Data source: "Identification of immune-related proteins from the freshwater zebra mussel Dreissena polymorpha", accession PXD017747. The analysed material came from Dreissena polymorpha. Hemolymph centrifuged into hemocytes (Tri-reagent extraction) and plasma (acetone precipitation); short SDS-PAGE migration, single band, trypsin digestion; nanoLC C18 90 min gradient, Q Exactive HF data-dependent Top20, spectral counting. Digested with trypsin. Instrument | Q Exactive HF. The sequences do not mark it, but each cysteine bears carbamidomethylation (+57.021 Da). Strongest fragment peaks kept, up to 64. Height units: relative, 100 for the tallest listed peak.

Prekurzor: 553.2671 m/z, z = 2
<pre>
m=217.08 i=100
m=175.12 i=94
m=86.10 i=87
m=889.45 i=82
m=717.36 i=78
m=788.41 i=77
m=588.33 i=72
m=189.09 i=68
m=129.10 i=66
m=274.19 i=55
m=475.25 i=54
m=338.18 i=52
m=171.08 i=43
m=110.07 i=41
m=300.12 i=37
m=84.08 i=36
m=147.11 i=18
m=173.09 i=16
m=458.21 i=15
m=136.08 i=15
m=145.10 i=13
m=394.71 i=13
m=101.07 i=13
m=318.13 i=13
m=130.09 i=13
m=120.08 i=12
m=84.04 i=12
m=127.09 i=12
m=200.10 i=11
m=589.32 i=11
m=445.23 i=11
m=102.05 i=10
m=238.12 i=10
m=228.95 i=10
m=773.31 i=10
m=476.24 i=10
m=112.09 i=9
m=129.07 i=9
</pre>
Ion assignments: 175.12 = y1 +R | 338.18 = y2 +Y | 475.25 = y3 +H | 588.33 = y4 +L | 717.36 = y5 +E | 788.41 = y6 +A | 394.71 = y6(2+) | 889.45 = y7 +T | 445.23 = y7(2+) | 217.08 = b2 +TD | 318.13 = b3 +T | 458.21 = y3-NH3 | 300.12 = b3-H2O | 189.09 = a2 | 145.10 = internal TA-CO | 173.09 = internal TA | 84.04 = immonium E-H2O | 86.10 = immonium L/I | 102.05 = immonium E | 110.07 = immonium H | 112.09 = immonium R-NH3 | 136.08 = immonium Y
Candidate peptides:
- TDTAELHYR - high, 99%
PTMs: none; Chemical formula: C47H72N14O17; Calculated mass: 1104.5200 Da; Mass error: -0.3 ppm; Explained intensity: 74%; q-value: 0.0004; Neutral mass: 1104.520 Da